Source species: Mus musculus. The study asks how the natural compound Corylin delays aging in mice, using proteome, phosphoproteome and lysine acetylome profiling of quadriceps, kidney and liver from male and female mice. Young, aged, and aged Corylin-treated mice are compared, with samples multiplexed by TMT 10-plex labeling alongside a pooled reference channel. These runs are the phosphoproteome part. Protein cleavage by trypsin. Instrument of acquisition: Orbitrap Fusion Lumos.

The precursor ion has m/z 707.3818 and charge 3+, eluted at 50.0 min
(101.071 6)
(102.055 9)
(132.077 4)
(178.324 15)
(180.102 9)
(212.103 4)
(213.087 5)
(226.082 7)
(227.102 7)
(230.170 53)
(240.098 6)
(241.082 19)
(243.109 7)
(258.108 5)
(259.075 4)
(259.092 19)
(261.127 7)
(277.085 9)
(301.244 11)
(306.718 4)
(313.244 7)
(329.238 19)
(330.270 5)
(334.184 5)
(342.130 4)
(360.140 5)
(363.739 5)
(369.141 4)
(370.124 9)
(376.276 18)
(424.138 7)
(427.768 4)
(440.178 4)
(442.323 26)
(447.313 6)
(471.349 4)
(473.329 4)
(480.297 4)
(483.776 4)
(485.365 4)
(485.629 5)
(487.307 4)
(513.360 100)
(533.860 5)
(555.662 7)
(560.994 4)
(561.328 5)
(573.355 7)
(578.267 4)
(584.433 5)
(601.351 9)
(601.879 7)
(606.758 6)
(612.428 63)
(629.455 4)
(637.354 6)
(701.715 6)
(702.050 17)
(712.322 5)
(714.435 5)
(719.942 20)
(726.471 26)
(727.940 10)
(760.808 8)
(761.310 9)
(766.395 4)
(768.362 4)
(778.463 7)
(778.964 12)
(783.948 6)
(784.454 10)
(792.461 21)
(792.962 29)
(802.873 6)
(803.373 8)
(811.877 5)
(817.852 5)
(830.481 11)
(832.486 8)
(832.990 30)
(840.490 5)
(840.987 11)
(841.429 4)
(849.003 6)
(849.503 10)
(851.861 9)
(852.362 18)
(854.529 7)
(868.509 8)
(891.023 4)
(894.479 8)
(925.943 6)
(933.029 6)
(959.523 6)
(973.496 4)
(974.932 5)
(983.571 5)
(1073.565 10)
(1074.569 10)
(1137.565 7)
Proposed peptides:
- (tmt)-VLAVNQENEK(tmt)LM(ox)EE, 99%
Modified residues: a TMT 6/10/11-plex tag on the N-terminus, a TMT 6/10/11-plex tag on K10 and oxidation on M12
Formula: C85[13C]8H156N20[15N]2O31S
Backbone bonds with an ion: 10 of 13
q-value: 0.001
Source protein: Alpha-actinin-3 (Actn3, O88990)
Protein's organism: Mus musculus
Measured neutral mass: 2119.124 Da
Peak assignments: 424.138 = y3, 894.479 = y5, 1137.565 = y7, 329.238 = b1, 442.323 = b2, 513.360 = b3, 612.428 = b4, 726.471 = b5, 854.529 = b6, 983.571 = b7, 792.461 = b10++, 849.003 = b11++, 259.092 = y2-H2O, 360.140 = y3-CH4SO, 830.481 = y5-CH4SO, 959.523 = y6-CH4SO, 1073.565 = y7-CH4SO, 783.948 = b10-NH3++, 840.490 = b11-NH3++, 301.244 = a1, 485.365 = a3, 584.433 = a4, 601.351 = internal NEK(tmt), 714.435 = internal NEK(tmt)L, 101.071 = imm. Q, 102.055 = imm. E, 230.170 = tag ion, 784.454 = b10-NH3++ isotope, 792.962 = b10++ isotope, 849.503 = b11++ isotope, 1074.569 = y7-CH4SO isotope